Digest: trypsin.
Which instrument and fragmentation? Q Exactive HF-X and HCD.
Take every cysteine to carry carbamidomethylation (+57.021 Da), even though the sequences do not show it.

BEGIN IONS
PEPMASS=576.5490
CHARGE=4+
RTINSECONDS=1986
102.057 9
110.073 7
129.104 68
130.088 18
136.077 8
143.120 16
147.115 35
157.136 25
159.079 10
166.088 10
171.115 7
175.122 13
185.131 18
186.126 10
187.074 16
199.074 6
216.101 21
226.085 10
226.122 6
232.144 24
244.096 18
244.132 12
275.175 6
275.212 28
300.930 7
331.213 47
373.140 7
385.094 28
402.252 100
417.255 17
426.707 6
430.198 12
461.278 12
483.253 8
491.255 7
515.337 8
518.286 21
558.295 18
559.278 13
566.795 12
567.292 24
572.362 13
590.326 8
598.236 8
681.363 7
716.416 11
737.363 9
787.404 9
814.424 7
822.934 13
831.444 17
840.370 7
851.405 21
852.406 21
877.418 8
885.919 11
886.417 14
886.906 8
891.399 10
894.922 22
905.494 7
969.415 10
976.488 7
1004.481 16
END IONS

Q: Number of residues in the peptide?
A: 22 residues.

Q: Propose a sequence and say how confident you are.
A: NEETGKPEHVHTLN(+0.98)GSGLAVGR
Chance of being right: 0.95
Lower-ranked matches: none in contention

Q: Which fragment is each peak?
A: [(102.057, "immonium E"), (110.073, "immonium H"), (175.122, "y1"), (216.101, "a2"), (226.085, "b2-H2O"), (232.144, "y2"), (244.096, "b2"), (331.213, "y3"), (373.140, "b3"), (402.252, "y4"), (515.337, "y5"), (572.362, "y6"), (716.416, "y8"), (814.424, "y16-NH3^2+"), (822.934, "y16^2+"), (831.444, "y9"), (885.919, "b17-H2O^2+"), (886.417, "b17-NH3^2+"), (894.922, "b17^2+")]

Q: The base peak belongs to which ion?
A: At m/z 402.252: y4, corresponding to the last 4 residues (AVGR), charge 1+.

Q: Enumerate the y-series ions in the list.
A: y1, y2, y3, y4, y5, y6, y8, y9 and y16.

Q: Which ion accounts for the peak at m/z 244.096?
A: Ion b2 is the peak at m/z 244.096: the first 2 residues (NE), charge 1+.

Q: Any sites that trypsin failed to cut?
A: There are none.